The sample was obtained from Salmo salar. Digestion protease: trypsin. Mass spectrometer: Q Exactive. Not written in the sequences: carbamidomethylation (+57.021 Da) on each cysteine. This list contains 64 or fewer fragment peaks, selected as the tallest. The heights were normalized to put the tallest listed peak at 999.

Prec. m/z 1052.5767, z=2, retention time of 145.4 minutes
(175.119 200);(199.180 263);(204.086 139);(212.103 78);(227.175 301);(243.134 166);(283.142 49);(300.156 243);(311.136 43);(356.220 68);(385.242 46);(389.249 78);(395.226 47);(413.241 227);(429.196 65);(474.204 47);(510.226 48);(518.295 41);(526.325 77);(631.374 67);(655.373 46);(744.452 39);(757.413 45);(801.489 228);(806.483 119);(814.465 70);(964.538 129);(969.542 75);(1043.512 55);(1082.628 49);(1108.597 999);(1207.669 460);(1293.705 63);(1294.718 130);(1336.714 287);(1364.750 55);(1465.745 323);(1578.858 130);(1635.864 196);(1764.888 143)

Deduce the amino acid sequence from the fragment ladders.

At charge 2+, a precursor m/z of 1052.5767 gives a neutral mass of 2103.139 Da.

Reading the y ions from the C-terminus, with water plus a proton (19.018) as the start:
y1 175.119: +156.101 = R
y3 389.249: +214.130 = maybe L/I + T; order not shown
y4 518.295: +129.046 = E
y5 631.374: +113.079 = L/I
y6 744.452: +113.078 = L/I
y7 801.489: +57.037 = G
y8 964.538: +163.049 = Y
y10 1108.597: +144.059 = maybe G + S; order not shown
y11 1207.669: +99.072 = V
y12 1336.714: +129.045 = E
y13 1465.745: +129.031 = E
y15 1635.864: +170.119 = maybe A + V, or G + L/I; order not shown
y16 1764.888: +129.024 = E
Delta mass, final y ion to intact peptide (MH+): 339.26 = a gap, left open

Stepping through the b ions from the N-terminus, beginning from a proton (1.007):
b2 227.175: +226.168 = tentatively L/I + L/I
b? 526.325: +299.150 = maybe L/I + W; order not shown

Between the cleavages of b 227.175 and y 1764.888, by the precursor mass: 113.09 = L/I
Between the cleavages of b 526.325 and y 1635.864, by the precursor mass: 57.04 = G
Between the cleavages of b 526.325 and y 1465.745, by the precursor mass: 113.08 = L/I

From these steps alone: [226.168 Da]LEGLEEV[144.059 Da]YGLLE[214.130 Da]R. Leu and Ile weigh the same, so both are written L.

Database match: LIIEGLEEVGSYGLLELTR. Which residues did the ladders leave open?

226.168 = LI (calculated 226.168)
144.059 = GS (calculated 144.053)
214.130 = LT (calculated 214.132)
Whole peptide: calculated 2103.146 Da, measured 2103.139.

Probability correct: 99%
Labelled peaks: y1 175.119, a2 199.180, b2 227.175, internal-IE 243.134, internal-IEG 300.156, internal-IIE 356.220, y3 389.249, internal-IIEG 413.241, internal-EGLE 429.196, y4 518.295, b5 526.325, y5 631.374, y6 744.452, y7 801.489, y8 964.538, y10 1108.597, y11 1207.669, y12 1336.714, y13 1465.745, y14 1578.858, y15 1635.864, y16 1764.888